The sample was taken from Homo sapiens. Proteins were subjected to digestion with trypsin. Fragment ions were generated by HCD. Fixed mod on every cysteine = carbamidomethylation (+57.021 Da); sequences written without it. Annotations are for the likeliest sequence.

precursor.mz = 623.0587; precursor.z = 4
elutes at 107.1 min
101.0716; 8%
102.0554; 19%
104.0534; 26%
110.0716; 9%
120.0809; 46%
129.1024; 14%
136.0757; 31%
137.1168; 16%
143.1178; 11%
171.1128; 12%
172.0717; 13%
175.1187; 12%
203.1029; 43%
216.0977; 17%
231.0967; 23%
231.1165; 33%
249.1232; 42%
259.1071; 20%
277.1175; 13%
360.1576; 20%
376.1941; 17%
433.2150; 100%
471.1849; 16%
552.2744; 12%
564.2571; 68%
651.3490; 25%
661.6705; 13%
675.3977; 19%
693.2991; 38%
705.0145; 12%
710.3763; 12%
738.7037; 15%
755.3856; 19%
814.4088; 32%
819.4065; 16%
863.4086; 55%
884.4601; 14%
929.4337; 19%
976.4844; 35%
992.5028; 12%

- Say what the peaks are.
  175.1187 [y1 +R], 376.1941 [y3 +SN], 433.2150 [y4 +G], 564.2571 [y5 +M], 693.2991 [y6 +Q[Deamidated]], 863.4086 [y8 +GL], 976.4844 [y9 +I], 552.2744 [y15^3], 884.4601 [y16^2 +L], 661.6705 [y18^3 +SQ], 277.1175 [b2 +EF], 755.3856 [y14-17^2], 819.4065 [y15-17^2], 259.1071 [b2-18], 360.1576 [b3-18], 102.0554 [a1], 249.1232 [a2], 143.1178 [internal-IG-28], 171.1128 [internal-IG], 203.1029 [internal-TE-28], 216.0977 [internal-SQ], 231.0967 [internal-TE], 101.0716 [immonium Q], 104.0534 [immonium M], 110.0716 [immonium H], 120.0809 [immonium F]

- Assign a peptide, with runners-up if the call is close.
  EFTESQLQEGKHVIGLQ[Deamidated]MGSNR [99%]

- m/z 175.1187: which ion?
  m/z 175.1187 is labelled y1, which refers to the last residue (R), charge 1+.

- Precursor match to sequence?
  Since the calculated m/z is 623.0577, the error works out to +1.6 ppm.

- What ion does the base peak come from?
  m/z 433.2150: y4, the last 4 residues (GSNR), charge 1+.